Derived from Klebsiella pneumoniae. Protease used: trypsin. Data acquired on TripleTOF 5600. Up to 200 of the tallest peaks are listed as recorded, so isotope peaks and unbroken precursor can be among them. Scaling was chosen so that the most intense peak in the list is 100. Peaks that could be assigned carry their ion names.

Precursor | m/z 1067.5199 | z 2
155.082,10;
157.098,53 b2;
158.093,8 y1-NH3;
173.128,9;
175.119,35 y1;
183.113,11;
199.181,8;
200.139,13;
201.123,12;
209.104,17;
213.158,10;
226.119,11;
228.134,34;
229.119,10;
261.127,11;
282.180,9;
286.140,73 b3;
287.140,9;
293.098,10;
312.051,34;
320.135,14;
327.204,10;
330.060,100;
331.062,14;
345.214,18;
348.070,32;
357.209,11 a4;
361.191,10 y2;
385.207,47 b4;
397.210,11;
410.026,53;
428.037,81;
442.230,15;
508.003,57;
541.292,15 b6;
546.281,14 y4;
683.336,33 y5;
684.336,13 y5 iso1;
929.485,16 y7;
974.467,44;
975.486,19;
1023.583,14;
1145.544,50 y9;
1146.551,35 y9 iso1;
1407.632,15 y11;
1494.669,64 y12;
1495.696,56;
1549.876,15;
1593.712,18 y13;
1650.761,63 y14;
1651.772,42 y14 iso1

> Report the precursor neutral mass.
M = (m/z − 1.00728) × 2 = 2133.025 Da.

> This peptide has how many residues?
Residues: 19.

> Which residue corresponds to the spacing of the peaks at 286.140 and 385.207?
gap=99.067; residue=valine (V); residue mass=99.068

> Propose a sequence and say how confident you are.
{"GVEVVGVSFDSEFVHNAWR": "99%"}

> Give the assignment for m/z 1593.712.
That peak, m/z 1593.712, is y13: the last 13 residues (VSFDSEFVHNAWR), charge 1+.

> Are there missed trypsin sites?
No, none.

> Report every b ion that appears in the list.
b2, b3, b4 and b6.

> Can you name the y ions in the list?
y1, y2, y4, y5, y7, y9, y11, y12, y13 and y14.